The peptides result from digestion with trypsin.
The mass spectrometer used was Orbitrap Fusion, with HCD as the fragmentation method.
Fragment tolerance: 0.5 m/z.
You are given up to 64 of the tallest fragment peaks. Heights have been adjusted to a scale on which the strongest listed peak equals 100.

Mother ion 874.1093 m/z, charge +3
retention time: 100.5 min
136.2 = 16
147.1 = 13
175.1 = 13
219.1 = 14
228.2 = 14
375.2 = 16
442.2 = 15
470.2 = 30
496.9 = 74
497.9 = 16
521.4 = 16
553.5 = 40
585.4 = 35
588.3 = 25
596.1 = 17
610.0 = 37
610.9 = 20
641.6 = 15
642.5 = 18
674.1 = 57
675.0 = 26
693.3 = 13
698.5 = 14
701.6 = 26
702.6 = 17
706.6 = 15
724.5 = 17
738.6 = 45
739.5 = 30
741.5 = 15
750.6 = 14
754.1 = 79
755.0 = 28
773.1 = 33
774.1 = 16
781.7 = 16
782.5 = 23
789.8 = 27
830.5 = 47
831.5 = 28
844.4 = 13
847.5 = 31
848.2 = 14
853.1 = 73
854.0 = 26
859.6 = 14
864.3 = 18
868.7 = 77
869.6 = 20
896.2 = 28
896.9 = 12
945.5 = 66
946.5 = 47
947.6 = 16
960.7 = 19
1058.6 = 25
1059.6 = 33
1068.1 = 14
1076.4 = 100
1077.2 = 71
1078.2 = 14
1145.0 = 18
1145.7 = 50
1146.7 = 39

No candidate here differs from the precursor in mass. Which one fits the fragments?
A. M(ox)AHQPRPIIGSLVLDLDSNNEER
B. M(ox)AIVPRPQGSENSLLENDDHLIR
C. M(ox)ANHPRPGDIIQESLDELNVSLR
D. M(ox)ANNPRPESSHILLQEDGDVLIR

Final answer: C, M(ox)ANHPRPGDIIQESLDELNVSLR. b and y ions with a match: 3 for A, 6 for B, 20 for C and 6 for D.

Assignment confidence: almost certain
Fragment matches: y1 (175.1); y3 (375.2); y5 (588.3); y6 (701.6); y7 (830.5); y8 (945.5); y9 (1058.6); y10 (1145.7); y19^2 (1076.4); y20^2 (1145.0); b2 (219.1); b4 (470.2); b9^2 (496.9); b10^2 (553.5); b11^2 (610.0); b12^2 (674.1); b13^2 (738.6); b16^2 (896.2); b17^2 (960.7); a4 (442.2); y7+i (831.5); y8+i (946.5); y10+i (1146.7)